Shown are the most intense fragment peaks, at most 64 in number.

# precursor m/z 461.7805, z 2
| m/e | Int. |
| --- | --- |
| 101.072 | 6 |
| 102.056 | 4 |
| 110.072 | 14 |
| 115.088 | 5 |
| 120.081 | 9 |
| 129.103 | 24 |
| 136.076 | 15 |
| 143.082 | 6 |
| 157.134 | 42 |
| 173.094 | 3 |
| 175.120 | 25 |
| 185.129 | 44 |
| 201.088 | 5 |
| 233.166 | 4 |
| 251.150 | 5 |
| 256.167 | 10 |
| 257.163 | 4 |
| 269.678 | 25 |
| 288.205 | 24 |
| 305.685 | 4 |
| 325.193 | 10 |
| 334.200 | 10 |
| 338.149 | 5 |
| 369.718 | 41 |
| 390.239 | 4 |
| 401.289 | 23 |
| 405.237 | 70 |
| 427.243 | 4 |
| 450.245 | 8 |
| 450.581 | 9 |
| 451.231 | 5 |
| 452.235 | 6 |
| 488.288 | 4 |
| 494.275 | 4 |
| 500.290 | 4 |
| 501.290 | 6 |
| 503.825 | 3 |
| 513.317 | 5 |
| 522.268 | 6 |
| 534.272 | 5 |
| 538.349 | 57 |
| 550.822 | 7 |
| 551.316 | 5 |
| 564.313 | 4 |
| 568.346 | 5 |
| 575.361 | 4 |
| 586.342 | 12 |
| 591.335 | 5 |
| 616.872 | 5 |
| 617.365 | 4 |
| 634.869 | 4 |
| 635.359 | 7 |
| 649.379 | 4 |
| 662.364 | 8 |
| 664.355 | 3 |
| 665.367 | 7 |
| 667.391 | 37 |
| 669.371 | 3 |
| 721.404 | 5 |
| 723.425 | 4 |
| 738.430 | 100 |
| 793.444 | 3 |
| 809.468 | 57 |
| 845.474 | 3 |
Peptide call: LAAEHLLR
Match confidence: 99%
Theoretical neutral mass: 921.5396 Da; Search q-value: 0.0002; Source protein: HTH-type transcriptional repressor PurR (DEACI_0586, A0A8S0Y318); Protein positions: 173-180
Labelled peaks:
175.120 y1
288.205 y2
401.289 y3
538.349 y4
269.678 y4++
667.391 y5
334.200 y5++
738.430 y6
369.718 y6++
809.468 y7
405.237 y7++
185.129 b2
256.167 b3
522.268 b5
635.359 b6
649.379 y5-H2O
325.193 y5-H2O++
721.404 y6-NH3
157.134 a2
494.275 a5
115.088 AA-CO internal
143.082 AA internal
173.094 AE-CO internal
201.088 AE internal
251.150 HL internal
338.149 AEH internal
451.231 AEHL internal
102.056 immonium E
110.072 immonium H

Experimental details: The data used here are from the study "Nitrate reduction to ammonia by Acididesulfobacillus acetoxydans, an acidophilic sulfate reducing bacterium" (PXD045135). Species sampled: Acididesulfobacillus acetoxydans. Cells sonicated, proteins reduced, alkylated, captured by protein aggregation capture, trypsin digested, C8 cleanup; nanoLC EASY-nLC1000 C18 50 min gradient, Orbitrap Exploris 480 DDA, MaxQuant LFQ. Conditions of this sample: strain: DSM 29876; material: cells; medium: anoxic basal medium with glycerol and yeast extract; time: mid-exponential phase; treatment: sulfate as electron acceptor (20 mM sulfate). Protein cleavage by trypsin. Spectra were acquired by HCD fragmentation; the instrument was Orbitrap Exploris 480.